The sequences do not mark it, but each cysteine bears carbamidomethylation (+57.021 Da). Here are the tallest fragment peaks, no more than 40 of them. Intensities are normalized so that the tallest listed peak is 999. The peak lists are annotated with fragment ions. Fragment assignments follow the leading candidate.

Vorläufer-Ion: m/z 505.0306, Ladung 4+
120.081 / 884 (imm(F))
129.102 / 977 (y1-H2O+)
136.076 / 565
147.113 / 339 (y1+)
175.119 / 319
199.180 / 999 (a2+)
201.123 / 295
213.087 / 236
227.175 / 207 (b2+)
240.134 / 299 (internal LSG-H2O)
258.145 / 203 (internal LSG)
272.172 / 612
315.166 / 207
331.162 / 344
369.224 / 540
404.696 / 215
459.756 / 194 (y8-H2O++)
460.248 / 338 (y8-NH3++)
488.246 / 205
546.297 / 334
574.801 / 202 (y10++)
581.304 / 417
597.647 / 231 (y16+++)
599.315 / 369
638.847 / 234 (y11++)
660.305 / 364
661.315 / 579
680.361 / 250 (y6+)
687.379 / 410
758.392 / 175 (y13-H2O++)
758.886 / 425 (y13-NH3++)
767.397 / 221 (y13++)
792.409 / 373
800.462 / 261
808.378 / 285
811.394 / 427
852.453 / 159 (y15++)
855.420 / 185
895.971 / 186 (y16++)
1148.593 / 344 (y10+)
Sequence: LLSGLQEKPDQKDGIFTK - 90%
Chemical formula: C90H149N23O29
Error: +2.0 ppm
Intensity explained: 48%
Bond coverage: 7 of 17
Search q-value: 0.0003
From protein: Symplekin (SYMPK, Q92797)
Residues: 649-666
Species: Homo sapiens
Precursor neutral mass: 2016.093 Da
Order not shown by the fragments: G4-L5, Q6-E7, P9-K12, D13-T17

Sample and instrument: The sample under study is from Homo sapiens. Digestion protease: trypsin. The data were collected using HCD fragmentation.